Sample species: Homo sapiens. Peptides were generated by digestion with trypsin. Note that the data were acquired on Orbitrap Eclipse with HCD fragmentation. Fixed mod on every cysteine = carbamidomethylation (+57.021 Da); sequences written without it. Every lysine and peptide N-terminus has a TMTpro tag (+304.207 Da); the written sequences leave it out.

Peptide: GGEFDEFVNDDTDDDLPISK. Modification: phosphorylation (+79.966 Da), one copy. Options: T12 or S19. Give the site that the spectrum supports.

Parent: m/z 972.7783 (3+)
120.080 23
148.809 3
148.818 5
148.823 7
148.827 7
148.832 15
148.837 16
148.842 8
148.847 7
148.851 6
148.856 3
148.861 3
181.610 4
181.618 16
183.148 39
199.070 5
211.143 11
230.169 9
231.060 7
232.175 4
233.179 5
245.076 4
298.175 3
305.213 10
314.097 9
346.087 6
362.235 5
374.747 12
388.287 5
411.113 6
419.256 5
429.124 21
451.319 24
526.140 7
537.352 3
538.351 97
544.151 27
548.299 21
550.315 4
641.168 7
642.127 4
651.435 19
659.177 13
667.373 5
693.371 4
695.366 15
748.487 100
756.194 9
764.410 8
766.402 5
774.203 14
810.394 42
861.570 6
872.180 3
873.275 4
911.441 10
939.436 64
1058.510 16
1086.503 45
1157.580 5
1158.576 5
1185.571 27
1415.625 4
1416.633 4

GGEFDEFVNDDT[Phospho]DDDLPISK, modified at T12. Placement on T12 fits y2 at 538.351, y3 at 651.435 and y4 at 748.487; placement on S19 does not.

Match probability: 0.99
Assigned peaks: 451.32 (y1 +K), 538.35 (y2 +S), 651.44 (y3 +I), 748.49 (y4 +P), 374.75 (y4++), 861.57 (y5 +L), 362.24 (b1 +G), 419.26 (b2 +G), 548.30 (b3 +E), 695.37 (b4 +F), 810.39 (b5 +D), 939.44 (b6 +E), 1086.50 (b7 +F), 1185.57 (b8 +V), 667.37 (a4), 911.44 (a6), 1058.51 (a7), 1157.58 (a8), 183.15 (int LP-CO), 211.14 (int LP), 231.06 (int DD), 245.08 (int DE), 298.18 (int PIS), 346.09 (int DDD), 120.08 (Imm-F), 305.21 (whole tag), 1158.58 (a8 M+1)